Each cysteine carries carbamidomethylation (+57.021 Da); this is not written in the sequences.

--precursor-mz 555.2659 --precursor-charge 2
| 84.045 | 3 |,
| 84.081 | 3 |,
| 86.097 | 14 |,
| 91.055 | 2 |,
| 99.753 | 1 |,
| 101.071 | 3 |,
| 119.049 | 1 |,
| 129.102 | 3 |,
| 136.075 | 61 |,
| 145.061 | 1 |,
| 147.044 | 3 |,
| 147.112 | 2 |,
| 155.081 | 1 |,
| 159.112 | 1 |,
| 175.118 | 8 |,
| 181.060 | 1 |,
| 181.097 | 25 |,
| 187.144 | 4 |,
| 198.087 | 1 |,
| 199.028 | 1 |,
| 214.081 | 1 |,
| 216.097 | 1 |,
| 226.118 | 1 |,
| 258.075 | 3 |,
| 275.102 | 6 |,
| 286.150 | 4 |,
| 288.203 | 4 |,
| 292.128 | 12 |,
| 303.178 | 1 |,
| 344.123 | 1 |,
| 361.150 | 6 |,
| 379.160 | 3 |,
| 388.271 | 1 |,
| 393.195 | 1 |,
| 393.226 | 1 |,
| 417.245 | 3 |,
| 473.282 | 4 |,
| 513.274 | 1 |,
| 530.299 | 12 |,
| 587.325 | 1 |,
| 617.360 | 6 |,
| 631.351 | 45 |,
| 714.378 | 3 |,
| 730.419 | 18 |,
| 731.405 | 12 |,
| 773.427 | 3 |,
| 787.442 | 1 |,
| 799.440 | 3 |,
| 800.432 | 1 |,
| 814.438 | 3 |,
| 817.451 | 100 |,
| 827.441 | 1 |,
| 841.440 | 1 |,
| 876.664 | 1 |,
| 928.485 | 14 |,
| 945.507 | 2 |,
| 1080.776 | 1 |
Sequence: SGSM(+15.99)NSIELR (high, 90%)
Modified residues: oxidation on M4
Error: -0.9 ppm
Bond coverage: 6 of 9
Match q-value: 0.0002
Measured neutral mass: 1108.517 Da
Residues whose order the peaks leave open: S1-G2, S3-M4, S6-I7
Ions assigned: 86.097 L/I immonium, 731.405 y6, 175.118 y1, 617.360 y5, 288.203 y2, 714.378 y6-17, 417.245 y3, 84.045 E-18 immonium, 814.438 y7-64, 145.061 b2, 214.081 b3-18
Probable second peptide in the scan: YQSVTGGIQR [z=2] - 292.128 b2, 303.178 y2, 379.160 b3, 473.282 y4, 631.351 y6, 730.419 y7, 817.451 y8, 945.507 y9

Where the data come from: Organism of origin: Schistosoma mansoni. Sample conditions: material: esophageal fragment of adult worm; time: adult, 45 days after mouse infection. The proteins had been digested by trypsin. Which instrument? Q Exactive HF.